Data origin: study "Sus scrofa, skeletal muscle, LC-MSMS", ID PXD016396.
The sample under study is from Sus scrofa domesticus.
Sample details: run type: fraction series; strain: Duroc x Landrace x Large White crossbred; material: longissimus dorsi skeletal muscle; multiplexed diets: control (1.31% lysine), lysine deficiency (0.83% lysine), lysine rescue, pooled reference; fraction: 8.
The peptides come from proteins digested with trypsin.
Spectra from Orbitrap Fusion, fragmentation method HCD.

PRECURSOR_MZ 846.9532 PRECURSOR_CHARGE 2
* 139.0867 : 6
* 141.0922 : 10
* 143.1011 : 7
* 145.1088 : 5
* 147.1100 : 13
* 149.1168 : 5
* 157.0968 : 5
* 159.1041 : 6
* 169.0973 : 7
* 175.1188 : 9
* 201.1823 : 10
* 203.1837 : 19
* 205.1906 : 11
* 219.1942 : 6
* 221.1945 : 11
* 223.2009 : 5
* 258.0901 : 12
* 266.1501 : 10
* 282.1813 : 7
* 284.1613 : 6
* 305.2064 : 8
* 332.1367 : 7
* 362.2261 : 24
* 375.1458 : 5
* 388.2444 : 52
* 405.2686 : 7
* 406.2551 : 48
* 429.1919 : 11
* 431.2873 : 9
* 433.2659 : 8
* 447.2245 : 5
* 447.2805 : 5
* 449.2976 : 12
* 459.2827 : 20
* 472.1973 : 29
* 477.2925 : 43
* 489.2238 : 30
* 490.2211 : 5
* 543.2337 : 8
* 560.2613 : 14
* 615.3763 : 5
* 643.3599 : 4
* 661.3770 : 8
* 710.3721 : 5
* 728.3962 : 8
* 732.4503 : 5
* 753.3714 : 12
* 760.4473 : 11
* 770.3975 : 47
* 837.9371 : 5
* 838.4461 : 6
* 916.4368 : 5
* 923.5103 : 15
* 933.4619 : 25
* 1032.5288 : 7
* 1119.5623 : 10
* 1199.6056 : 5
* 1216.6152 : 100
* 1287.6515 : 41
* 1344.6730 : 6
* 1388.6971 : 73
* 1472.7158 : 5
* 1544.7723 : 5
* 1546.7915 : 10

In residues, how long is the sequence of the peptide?
Number of residues: 13.

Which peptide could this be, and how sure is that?
[iTRAQ8plex]-TAPSVYPLAPC[Carbamidomethyl]GR, 99%

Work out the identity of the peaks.
y1 +R 175.1188
y4 +PC[Carbamidomethyl]G 489.2238
y5 +A 560.2613
y7 +PL 770.3975
y8 +Y 933.4619
y9 +V 1032.5288
y10 +S 1119.5623
y11 +P 1216.6152
y12 +A 1287.6515
b2 +[iTRAQ8plex]-TA 477.2925
b4 +PS 661.3770
b5 +V 760.4473
b6 +Y 923.5103
y3-NH3 375.1458
y4-NH3 472.1973
y5-NH3 543.2337
y7-NH3 753.3714
y8-NH3 916.4368
b2-H2O 459.2827
a2 449.2976
a5 732.4503
precursor-NH3^2 838.4461
int. AP 169.0973
int. PC[Carbamidomethyl] 258.0901
int. PSV-H2O 266.1501
int. PLA 282.1813
int. PSV 284.1613
int. PSVY 447.2245

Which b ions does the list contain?
b2, b4, b5 and b6.

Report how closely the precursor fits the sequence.
Error -3.1 ppm vs. calculated m/z 846.9559.

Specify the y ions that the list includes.
y1, y4, y5, y7, y8, y9, y10, y11 and y12.